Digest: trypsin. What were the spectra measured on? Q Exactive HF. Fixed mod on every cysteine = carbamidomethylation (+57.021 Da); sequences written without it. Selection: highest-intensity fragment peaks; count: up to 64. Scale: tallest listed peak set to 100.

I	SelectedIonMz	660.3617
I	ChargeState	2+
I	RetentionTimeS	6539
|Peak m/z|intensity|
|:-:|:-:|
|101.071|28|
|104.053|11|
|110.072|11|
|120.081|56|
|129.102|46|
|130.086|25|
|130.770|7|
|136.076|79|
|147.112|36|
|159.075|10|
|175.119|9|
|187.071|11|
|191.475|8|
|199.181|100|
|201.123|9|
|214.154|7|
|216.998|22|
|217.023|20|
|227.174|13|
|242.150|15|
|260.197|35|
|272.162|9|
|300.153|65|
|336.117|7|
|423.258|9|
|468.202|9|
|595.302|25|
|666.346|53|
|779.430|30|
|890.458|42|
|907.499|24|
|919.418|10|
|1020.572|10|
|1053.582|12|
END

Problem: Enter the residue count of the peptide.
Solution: 12 residues long.

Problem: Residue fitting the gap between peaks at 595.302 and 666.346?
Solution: The match is alanine (A): gap 71.044, residue mass 71.037.

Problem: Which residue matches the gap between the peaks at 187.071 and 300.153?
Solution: Measured gap 113.082 versus residue mass 113.084: a match to leucine or isoleucine (L/I).

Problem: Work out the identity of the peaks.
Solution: 101.071 [immonium Q] | 129.102 [y1-H2O] | 130.086 [y1-NH3] | 136.076 [immonium Y] | 147.112 [y1] | 159.075 [a2] | 187.071 [b2] | 199.181 [internal-LL-CO] | 214.154 [internal-LQ-CO] | 227.174 [internal-LL] | 242.150 [internal-LQ] | 260.197 [y2] | 272.162 [a3] | 300.153 [b3] | 336.117 [internal-GDY] | 423.258 [y3] | 595.302 [y5] | 666.346 [y6] | 779.430 [y7] | 890.458 [y8-NH3] | 1020.572 [y9]

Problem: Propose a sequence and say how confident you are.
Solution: ADLLQIAGDYLK
Estimated confidence: confident
Not ruled out: nothing close